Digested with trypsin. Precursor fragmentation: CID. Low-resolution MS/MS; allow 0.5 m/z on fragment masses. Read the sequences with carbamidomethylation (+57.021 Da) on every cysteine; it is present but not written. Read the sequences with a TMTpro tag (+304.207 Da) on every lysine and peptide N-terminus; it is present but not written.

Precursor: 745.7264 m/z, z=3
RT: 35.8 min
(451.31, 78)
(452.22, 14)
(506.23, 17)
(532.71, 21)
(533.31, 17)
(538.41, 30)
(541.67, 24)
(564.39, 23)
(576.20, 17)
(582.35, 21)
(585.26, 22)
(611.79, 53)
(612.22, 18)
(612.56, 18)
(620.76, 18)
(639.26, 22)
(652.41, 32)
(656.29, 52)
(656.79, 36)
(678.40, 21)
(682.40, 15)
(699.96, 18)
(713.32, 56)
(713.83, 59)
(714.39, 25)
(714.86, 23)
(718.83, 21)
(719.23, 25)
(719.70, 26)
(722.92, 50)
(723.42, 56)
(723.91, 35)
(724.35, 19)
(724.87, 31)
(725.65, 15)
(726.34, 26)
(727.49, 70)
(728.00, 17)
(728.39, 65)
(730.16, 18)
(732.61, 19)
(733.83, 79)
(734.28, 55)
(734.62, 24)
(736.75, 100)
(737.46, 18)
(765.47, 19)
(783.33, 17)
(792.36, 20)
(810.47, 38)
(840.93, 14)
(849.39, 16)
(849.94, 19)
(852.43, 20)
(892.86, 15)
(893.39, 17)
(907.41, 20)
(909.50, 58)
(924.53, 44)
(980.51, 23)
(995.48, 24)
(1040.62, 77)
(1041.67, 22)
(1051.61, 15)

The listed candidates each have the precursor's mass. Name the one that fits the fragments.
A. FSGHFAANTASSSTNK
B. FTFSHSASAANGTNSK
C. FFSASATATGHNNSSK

Option B, FTFSHSASAANGTNSK.

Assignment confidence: confident
Interpreted peaks: 451.31 y1, 713.83 b11^2, 656.29 y11^2 or b10^2, 924.53 y6 or b5, 810.47 y5, 652.41 y3, 538.41 y2, 995.48 y7, 585.26 b8^2, 792.36 b13^2, 620.76 b9^2, 506.23 b6^2, 849.39 b14^2, 892.86 b15^2 or y15^2, 682.40 b3-H2O